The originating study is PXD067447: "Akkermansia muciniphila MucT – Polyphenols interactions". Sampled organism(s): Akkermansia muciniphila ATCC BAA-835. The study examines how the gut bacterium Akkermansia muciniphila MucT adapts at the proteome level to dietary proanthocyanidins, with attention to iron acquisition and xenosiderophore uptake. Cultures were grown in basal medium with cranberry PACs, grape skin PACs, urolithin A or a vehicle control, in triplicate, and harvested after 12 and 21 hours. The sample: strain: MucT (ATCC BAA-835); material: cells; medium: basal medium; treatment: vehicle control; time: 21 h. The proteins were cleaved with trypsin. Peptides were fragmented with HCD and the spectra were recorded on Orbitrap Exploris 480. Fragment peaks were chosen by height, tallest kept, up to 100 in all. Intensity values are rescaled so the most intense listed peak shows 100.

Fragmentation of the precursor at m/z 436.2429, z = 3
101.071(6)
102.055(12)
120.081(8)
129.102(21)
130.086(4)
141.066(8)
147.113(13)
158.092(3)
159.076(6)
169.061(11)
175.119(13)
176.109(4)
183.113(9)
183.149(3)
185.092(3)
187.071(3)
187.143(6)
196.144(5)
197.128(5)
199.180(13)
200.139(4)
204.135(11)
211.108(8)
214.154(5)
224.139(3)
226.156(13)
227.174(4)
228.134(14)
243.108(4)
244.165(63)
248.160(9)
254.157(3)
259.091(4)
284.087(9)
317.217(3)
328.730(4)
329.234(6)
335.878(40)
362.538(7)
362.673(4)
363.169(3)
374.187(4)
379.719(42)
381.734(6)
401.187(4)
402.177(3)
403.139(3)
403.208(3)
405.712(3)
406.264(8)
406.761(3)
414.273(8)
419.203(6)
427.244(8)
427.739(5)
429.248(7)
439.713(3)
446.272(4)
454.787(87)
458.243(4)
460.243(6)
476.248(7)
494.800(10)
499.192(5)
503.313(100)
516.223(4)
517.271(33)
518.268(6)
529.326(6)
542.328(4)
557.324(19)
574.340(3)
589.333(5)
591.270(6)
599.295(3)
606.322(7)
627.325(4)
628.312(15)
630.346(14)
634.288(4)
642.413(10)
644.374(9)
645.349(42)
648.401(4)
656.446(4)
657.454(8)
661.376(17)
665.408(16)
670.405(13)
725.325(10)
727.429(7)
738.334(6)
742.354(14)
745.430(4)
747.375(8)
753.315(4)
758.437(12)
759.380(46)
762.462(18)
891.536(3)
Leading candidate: EGDPPRLIANPK
P(correct): 0.99
Modified residues: none
Elemental formula: C57H95N17O18
Calculated mass: 1305.7041 Da
Intensity explained: 41%
Bond coverage: 9 of 11
Protein match: UDP-glucose 4-epimerase (Amuc_1125, B2UR66)
Measured neutral mass: 1305.707 Da
Residues whose order the peaks leave open: R6-L7, A9-N10
Peak assignments:
m/z 102.055: a1
m/z 129.102: y1-H2O
m/z 130.086: y1-NH3
m/z 147.113: y1
m/z 159.076: a2
m/z 169.061: b2-H2O
m/z 187.071: b2
m/z 226.156: y2-H2O
m/z 244.165: y2
m/z 284.087: b3-H2O
m/z 335.878: y9+++
m/z 406.264: y7++
m/z 429.248: y4
m/z 446.272: y8-NH3++
m/z 454.787: y8++
m/z 494.800: y9-NH3++
m/z 503.313: y9++
m/z 542.328: y5
m/z 589.333: y11++
m/z 634.288: b6-H2O
m/z 665.408: PRLIAN internal
m/z 747.375: b7-H2O
m/z 891.536: y8-NH3